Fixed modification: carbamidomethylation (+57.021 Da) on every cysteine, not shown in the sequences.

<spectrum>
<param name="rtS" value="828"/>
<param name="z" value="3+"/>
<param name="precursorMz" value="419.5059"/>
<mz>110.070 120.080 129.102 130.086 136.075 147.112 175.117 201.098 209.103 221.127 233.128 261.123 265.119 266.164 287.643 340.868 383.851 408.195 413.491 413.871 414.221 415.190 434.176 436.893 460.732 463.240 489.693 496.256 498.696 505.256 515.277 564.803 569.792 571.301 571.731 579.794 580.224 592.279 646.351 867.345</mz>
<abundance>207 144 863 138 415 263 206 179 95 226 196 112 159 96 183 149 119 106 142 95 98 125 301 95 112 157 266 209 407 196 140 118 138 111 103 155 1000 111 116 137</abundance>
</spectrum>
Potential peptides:
#1 PYECDECRK | 0.99
Modified residues: only the fixed ones; Chemical formula: C50H77N15O19S2; Precursor mass error: -0.2 ppm; Intensity explained: 56%; Order not fixed by the main ion series: C4-D5, C7-R8
Fragment ions: 129.102: y1-H2O, 130.086: y1-NH3, 136.075: Y immonium, 147.112: y1, 233.128: a2, 261.123: b2, 287.643: y4-H2O^2+, 434.176: y6^2+, 463.240: y3, 489.693: y7-H2O^2+, 498.696: y7^2+, 580.224: y8^2+, 592.279: y4, 867.345: y6

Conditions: Experimental condition: run type: standard. MS/MS fragmentation: HCD. Material: synthetic peptides.